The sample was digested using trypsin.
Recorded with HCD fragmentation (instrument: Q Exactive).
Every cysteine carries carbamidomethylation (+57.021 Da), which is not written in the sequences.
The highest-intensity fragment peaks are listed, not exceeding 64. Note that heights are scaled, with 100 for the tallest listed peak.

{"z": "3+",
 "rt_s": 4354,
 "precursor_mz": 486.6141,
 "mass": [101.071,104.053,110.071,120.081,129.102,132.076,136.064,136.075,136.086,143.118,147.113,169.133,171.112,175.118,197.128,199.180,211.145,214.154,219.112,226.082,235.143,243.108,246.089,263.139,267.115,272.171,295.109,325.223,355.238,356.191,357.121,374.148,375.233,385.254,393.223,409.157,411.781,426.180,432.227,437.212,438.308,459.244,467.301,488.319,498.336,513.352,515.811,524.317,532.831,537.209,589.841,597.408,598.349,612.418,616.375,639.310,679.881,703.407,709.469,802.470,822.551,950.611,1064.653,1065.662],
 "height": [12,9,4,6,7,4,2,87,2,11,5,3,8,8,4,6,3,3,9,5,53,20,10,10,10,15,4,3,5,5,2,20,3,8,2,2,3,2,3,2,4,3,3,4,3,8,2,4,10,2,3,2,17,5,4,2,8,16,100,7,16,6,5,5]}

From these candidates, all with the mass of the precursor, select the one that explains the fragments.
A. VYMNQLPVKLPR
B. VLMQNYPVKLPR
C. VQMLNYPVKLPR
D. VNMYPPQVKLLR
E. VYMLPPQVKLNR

The answer is A, VYMNQLPVKLPR.

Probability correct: 0.99
Matched peaks:
- immonium Q, 101.07
- immonium M, 104.05
- immonium Y, 136.08
- internal-PV-CO, 169.13
- y_1, 175.12
- internal-PV, 197.13
- internal-LP, 211.15
- a_2, 235.14
- internal-NQ, 243.11
- internal-MN, 246.09
- b_2, 263.14
- internal-YM-CO, 267.12
- y_2, 272.17
- internal-YM, 295.11
- internal-PVK, 325.22
- y_6²⁺, 355.24
- internal-NQL, 356.19
- internal-MNQ, 374.15
- y_3, 385.25
- y_7²⁺, 411.78
- internal-LPVK, 438.31
- y_8-NH3²⁺, 467.30
- y_4, 513.35
- y_9-NH3²⁺, 524.32
- y_9²⁺, 532.83
- internal-YMNQ, 537.21
- y_10-NH3²⁺, 589.84
- y_10²⁺, 598.35
- y_5, 612.42
- y_11²⁺, 679.88
- y_6, 709.47
- y_7, 822.55
- y_8, 950.61
- y_9, 1064.65
- y_9 iso1, 1065.66